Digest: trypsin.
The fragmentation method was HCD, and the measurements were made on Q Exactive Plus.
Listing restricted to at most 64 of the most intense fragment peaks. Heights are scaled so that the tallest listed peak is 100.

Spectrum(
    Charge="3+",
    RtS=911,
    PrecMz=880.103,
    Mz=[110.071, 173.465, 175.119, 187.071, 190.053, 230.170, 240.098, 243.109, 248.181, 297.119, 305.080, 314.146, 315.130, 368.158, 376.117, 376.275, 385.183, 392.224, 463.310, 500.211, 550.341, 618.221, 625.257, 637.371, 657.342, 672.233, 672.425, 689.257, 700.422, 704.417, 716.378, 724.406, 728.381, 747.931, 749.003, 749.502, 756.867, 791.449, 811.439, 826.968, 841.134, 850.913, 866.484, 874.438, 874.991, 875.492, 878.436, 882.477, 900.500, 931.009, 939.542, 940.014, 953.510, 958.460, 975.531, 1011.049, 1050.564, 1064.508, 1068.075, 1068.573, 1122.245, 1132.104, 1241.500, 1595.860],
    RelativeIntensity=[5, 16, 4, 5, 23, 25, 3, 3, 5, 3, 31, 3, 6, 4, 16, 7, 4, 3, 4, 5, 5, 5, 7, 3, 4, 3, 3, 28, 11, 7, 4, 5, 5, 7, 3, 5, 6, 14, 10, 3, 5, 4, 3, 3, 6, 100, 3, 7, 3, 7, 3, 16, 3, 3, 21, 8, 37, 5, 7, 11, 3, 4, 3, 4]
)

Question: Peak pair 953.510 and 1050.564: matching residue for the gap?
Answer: For a gap of 97.054, the match is proline (P), with residue mass 97.053.

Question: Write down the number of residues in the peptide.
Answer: Its length is 22 residues.

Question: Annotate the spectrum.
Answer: y1+ = 376.275, y2+ = 463.310, y3+ = 550.341, y4+ = 637.371, y5+ = 724.406, y6+ = 811.439, y7+ = 882.477, y8+ = 953.510, y9+ = 1050.564, y10++ = 704.417, y11++ = 747.931, y12++ = 791.449, y13++ = 826.968, y14++ = 875.492, y15++ = 940.014, y16++ = 975.531, y17++ = 1011.049, y18++ = 1068.075, y19++ = 1132.104, b1+ = 190.053, b2+ = 305.080, b3+ = 376.117, b5+ = 618.221, b6+ = 689.257, y14-H2O++ = 866.484, y15-H2O++ = 931.009, b6-CH4SO+ = 625.257, b6-NH3+ = 672.233, parent-NH3+++ = 874.438, int(DA) = 187.071, int(QN) = 243.109, int(AQN) = 314.146, int(DAQ) = 315.130, int(AQNA) = 385.183, int(PASSK(tmt)) = 700.422, tag ion = 230.170, y18++ isotope = 1068.573

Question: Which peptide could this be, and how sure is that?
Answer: (ac)-M(ox)DAQNAAEPASSK(tmt)PAASSSSSK(tmt)
Conf.: 99%

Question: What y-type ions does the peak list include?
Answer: y1, y2, y3, y4, y5, y6, y7, y8, y9, y10, y11, y12, y13, y14, y15, y16, y17, y18 and y19.